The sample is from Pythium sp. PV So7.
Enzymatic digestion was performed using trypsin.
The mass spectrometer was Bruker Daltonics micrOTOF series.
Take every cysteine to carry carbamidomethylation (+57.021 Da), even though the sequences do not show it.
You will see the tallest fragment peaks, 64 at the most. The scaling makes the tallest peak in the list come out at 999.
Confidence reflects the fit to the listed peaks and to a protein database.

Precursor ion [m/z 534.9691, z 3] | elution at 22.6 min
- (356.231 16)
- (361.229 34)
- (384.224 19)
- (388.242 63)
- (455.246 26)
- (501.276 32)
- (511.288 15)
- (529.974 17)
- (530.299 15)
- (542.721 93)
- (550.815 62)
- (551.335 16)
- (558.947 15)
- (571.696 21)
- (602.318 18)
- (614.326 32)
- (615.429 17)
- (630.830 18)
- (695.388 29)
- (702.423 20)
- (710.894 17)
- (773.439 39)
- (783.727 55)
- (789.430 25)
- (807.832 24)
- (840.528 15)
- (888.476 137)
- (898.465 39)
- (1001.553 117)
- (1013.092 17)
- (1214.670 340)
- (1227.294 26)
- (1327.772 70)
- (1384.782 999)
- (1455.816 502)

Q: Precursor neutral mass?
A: 1601.885 Da, i.e. (m/z − 1.00728) × 3.

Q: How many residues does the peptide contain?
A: The peptide is 16 residues long.

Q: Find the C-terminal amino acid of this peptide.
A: K (lysine).

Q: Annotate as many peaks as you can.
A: 702.423 y7 | 773.439 y8 | 888.476 y9 | 1001.553 y10 | 501.276 y10^2 | 1214.670 y12 | 1327.772 y13 | 1384.782 y14 | 1455.816 y15 | 602.318 b6 | 550.815 b11^2 | 384.224 int GINV

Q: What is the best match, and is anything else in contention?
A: FAGINVIDAAKDAGLK
How sure: secure, 99%
Lower-ranked matches: none

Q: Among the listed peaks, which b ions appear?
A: b6 and b11.